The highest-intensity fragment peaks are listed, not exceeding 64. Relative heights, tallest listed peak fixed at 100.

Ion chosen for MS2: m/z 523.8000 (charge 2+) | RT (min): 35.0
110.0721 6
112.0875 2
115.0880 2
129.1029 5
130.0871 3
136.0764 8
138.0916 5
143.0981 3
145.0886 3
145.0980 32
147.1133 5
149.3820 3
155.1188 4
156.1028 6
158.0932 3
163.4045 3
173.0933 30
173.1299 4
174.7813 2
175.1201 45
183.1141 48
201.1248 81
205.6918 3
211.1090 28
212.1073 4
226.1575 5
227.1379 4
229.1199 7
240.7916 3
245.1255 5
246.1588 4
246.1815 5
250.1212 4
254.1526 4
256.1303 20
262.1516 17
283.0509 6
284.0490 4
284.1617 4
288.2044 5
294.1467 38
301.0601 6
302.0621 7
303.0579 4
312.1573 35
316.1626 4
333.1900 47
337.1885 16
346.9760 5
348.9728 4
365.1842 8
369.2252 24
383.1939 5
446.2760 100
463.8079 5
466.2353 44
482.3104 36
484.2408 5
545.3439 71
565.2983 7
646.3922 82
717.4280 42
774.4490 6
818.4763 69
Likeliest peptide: EVTATVLASR
Confidence: 99%
Runners-up: none in contention
Modified residues: none | Chemical formula: C44H79N13O16 | Theoretical neutral mass: 1045.5768 Da | Share of listed intensity explained: 64% | Bond coverage: 8 of 9 | Protein match: Intercellular adhesion molecule 3 (ICAM3, P32942) | Position in protein: 172-181 | Species: Homo sapiens | Observed mass: 1045.585 Da
Peak labels: 446.2760: y4, 646.3922: y6, 201.1248: a2, 545.3439: y5, 818.4763: y8, 333.1900: y3, 175.1201: y1, 717.4280: y7, 312.1573: b3-H2O, 145.0980: int(TA-CO), 173.0933: int(TA), 211.1090: b2-H2O, 262.1516: y2, 229.1199: b2, 383.1939: b4-H2O, 484.2408: b5-H2O, 245.1255: y2-NH3, 316.1626: y3-NH3, 158.0932: y1-NH3, 112.0875: imm(R-NH3)

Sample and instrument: This one is from Homo sapiens. These are HCD spectra.